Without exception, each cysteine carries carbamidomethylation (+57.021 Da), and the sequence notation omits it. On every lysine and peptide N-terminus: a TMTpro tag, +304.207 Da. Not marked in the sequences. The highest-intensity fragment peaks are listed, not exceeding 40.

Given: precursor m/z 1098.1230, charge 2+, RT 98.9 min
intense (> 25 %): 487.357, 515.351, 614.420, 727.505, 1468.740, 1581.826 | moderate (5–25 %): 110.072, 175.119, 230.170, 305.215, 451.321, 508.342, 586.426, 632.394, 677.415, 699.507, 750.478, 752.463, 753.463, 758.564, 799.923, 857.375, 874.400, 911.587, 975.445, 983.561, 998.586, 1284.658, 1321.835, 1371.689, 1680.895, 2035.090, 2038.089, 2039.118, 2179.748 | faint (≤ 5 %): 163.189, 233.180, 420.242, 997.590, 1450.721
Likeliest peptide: PLVLPSPLVTPGSNSQER
ID confidence: 0.90
Mods: only the fixed ones
Molecular formula: C91[13C]7H164N24[15N]2O30
Calculated mass: 2194.2282 Da
Backbone bonds with an ion: 8 of 17
Protein's organism: Homo sapiens
Measured neutral mass: 2194.231 Da
Fragment assignments: {"175.119": "y1", "874.400": "y8", "975.445": "y9", "1284.658": "y12", "1371.689": "y13", "1468.740": "y14", "1581.826": "y15", "1680.895": "y16", "515.351": "b2", "614.420": "b3", "727.505": "b4", "911.587": "b6", "1321.835": "b10", "857.375": "y8-NH3", "1450.721": "y14-H2O", "487.357": "a2", "586.426": "a3", "699.507": "a4", "305.215": "tag ion"}

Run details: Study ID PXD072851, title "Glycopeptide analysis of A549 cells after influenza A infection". The enzyme used for digestion was trypsin. Dissociation method: HCD.